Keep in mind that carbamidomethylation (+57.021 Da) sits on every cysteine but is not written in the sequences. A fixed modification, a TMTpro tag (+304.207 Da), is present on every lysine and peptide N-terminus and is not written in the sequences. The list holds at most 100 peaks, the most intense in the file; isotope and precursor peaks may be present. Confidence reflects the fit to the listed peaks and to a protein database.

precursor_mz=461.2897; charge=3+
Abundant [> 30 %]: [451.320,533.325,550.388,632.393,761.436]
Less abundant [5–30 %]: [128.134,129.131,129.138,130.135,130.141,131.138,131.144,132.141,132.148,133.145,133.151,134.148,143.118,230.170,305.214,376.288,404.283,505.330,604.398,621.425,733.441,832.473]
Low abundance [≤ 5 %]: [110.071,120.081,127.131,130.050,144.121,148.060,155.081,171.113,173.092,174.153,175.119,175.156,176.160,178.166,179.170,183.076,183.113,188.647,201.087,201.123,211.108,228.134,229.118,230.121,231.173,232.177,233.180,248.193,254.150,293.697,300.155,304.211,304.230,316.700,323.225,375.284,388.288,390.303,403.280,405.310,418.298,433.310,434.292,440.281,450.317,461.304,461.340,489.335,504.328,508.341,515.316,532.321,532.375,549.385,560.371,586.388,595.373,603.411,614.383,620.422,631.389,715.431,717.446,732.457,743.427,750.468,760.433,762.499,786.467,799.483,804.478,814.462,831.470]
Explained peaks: {"451.320": "y1", "550.388": "y2", "621.425": "y3", "750.468": "y4", "404.283": "b1", "533.325": "b2", "632.393": "b3", "761.436": "b4", "832.473": "b5", "433.310": "y1-H2O", "434.292": "y1-NH3", "532.375": "y2-H2O", "603.411": "y3-H2O", "732.457": "y4-H2O", "733.441": "y4-NH3", "515.316": "b2-H2O", "614.383": "b3-H2O", "743.427": "b4-H2O", "814.462": "b5-H2O", "376.288": "a1", "505.330": "a2", "604.398": "a3", "804.478": "a5", "143.118": "internal AV-CO", "171.113": "internal AV", "173.092": "internal EA-CO", "183.076": "internal EA-H2O", "201.087": "internal EA", "201.123": "internal EV-CO", "211.108": "internal EV-H2O", "229.118": "internal EV", "300.155": "internal VEA", "305.214": "intact tag", "127.131": "tag reporter", "128.134": "tag reporter", "129.131": "tag reporter", "129.138": "tag reporter", "130.135": "tag reporter", "130.141": "tag reporter", "131.138": "tag reporter", "131.144": "tag reporter", "132.141": "tag reporter", "132.148": "tag reporter", "133.145": "tag reporter", "133.151": "tag reporter", "134.148": "tag reporter", "144.121": "internal AV-CO 13C", "230.121": "internal EV 13C"}
Assignment: VEVEAVK (99%)
Formula: C50[13C]14H110N10[15N]4O18; Error: -0.1 ppm; Cleavages seen: 6 of 6; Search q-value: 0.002; Source protein: SRC kinase signaling inhibitor 1 (Srcin1, Q9QXY2); Precursor neutral mass: 1380.847 Da

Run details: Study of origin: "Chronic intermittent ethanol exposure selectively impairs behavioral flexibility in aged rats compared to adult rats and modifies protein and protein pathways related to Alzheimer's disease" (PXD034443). The sample originates from Rattus norvegicus. The sample: material: hippocampus; time: aged (70 weeks old at start); tmt mix: ethanol gavage and water gavage rats; fraction: 23. enzyme=trypsin. Run on Q Exactive HF.